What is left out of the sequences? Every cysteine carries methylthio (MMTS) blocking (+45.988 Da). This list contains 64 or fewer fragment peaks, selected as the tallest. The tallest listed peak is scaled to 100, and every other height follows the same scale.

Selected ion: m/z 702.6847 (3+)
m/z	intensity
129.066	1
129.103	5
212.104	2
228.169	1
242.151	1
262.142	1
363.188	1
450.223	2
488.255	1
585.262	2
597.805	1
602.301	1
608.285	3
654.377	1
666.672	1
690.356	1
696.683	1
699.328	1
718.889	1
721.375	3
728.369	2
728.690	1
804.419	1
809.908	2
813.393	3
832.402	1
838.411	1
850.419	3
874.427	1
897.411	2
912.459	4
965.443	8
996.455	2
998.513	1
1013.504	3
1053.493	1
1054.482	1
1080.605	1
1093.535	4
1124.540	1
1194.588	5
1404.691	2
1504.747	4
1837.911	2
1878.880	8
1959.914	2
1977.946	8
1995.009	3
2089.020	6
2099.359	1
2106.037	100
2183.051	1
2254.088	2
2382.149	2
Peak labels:
129.103  y1-H2O
228.169  b2
262.142  y2
363.188  y3
450.223  y4
488.255  b4
585.262  b5-NH3
597.805  y11 2+
602.301  b5
608.285  y6
696.683  precursor-H2O 3+
721.375  y7
809.908  y15 2+
813.393  b7
832.402  y8-H2O
850.419  y8
874.427  y16 2+
912.459  b8
965.443  y9
1013.504  b9
1093.535  y10
1194.588  y11
1504.747  y14
1878.880  y17
1959.914  b18
1977.946  y18
2106.037  precursor
Peptide call: KVMENPNVTKDELSASTDK [0.99]
Calculated monoisotopic mass: 2105.0310 Da
Share of listed intensity explained: 80%
Cleavages seen: 16 of 18
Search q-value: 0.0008
Protein: Heat shock 70 kDa protein, mitochondrial, putative (Tb06.4F7.750, Q585X3)
Residues: 593-611
Protein's organism: Trypanosoma brucei
Neutral mass: 2105.032 Da
Order taken from the database: P6-N7, S14-A15

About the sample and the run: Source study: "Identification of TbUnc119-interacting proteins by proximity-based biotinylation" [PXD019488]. The origin of the sample is Trypanosoma brucei. Sample conditions: strain: procyclic form; material: cells; genotype: N-terminal BioID2 fusion of TbUnc119 (3HA-BioID2-TbUnc119), cumate-inducible; treatment: proximity biotinylation bait: TbUnc119; extract: streptavidin affinity-purified biotinylated proteins, on-bead trypsin digest. Proteolysis: trypsin. Instrument of acquisition: TripleTOF 5600.